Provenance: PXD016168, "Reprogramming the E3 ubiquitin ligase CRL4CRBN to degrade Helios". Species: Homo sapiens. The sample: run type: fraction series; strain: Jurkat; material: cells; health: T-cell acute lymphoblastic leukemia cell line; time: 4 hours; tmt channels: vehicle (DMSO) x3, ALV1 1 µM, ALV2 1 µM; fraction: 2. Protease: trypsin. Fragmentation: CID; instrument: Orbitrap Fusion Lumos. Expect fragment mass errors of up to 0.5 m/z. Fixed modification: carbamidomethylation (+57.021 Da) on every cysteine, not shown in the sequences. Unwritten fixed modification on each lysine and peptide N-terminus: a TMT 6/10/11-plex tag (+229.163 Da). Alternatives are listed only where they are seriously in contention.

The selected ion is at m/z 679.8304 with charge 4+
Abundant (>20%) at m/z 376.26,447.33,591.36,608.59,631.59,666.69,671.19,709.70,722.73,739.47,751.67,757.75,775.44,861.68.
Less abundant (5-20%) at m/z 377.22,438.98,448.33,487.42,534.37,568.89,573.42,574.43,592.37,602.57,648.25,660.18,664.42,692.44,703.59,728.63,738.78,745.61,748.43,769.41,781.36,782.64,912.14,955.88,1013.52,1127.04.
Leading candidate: RDDIEDGDSMISSATSDTGSAK
ID confidence: secure, 99%
Mods: only the fixed ones; Chemical formula: C103[13C]8H184N28[15N]2O46S; Calculated monoisotopic mass: 2715.2911 Da; Mass error: +0.5 ppm; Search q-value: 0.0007; Source protein: Protein polybromo-1 (PBRM1, Q86U86); Precursor neutral mass: 2715.292 Da; Stretches of unproven order: R1-D6, G7-I11, S13-A14
Peak annotations:
- 376.26: y1
- 447.33: y2
- 591.36: y4
- 861.68: b14²⁺
- 534.37: y3
- 573.42: b8²⁺ or y4-H2O
- 738.78: b11²⁺
- 912.14: b15²⁺
- 782.64: b12²⁺
- 955.88: b16²⁺
- 377.22: y1 iso1
- 592.37: y4 iso1
- 448.33: y2 iso1
- 692.44: y5
- 487.42: b6²⁺